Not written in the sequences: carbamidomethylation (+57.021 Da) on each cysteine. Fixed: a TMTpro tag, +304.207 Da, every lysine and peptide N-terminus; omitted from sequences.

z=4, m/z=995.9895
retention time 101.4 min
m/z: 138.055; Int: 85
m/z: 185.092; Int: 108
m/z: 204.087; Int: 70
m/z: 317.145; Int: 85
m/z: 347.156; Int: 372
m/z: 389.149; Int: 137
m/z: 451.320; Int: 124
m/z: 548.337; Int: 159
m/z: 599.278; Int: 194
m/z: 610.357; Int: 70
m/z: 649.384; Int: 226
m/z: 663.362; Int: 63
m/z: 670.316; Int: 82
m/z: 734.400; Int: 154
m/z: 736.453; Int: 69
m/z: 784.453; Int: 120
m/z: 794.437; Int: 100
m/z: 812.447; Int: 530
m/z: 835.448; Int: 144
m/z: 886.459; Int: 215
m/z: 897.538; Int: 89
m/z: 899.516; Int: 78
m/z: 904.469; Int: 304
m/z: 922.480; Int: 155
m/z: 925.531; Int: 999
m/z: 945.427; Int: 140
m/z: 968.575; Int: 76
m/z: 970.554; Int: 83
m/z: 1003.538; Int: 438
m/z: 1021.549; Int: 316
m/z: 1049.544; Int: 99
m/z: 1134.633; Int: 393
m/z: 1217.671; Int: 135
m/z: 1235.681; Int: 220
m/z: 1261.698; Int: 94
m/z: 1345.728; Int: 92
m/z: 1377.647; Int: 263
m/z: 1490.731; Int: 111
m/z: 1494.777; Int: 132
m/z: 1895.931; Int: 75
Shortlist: {"TEAGATSVLTQMADQSTEPALSQIVMAPSSQAQPSGS": 0.90}
Theoretical neutral mass: 3979.9315 Da; Share of listed intensity explained: 49%; Cleavages seen: 11 of 36; Source protein: Cyclic AMP-dependent transcription factor ATF-2 (Atf2, Q00969); Protein positions: 451-487; Observed mass: 3979.929 Da
Identified fragments:
m/z 185.092: PS internal
m/z 317.145: QST internal
m/z 347.156: y4
m/z 599.278: PSSQAQ internal
m/z 610.357: PALSQI internal
m/z 663.362: b4
m/z 734.400: b5
m/z 835.448: b6
m/z 904.469: b7-18
m/z 922.480: b7
m/z 945.427: y10
m/z 1003.538: b8-18
m/z 1021.549: b8
m/z 1134.633: b9
m/z 1217.671: b10-18
m/z 1235.681: b10
m/z 1345.728: b11-18
m/z 1494.777: b12
m/z 1895.931: b16

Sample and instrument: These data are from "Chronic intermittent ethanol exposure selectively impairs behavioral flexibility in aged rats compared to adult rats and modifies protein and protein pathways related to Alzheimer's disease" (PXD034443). Biological source: Rattus norvegicus. Proteolysis: trypsin. Spectra were acquired on Q Exactive HF.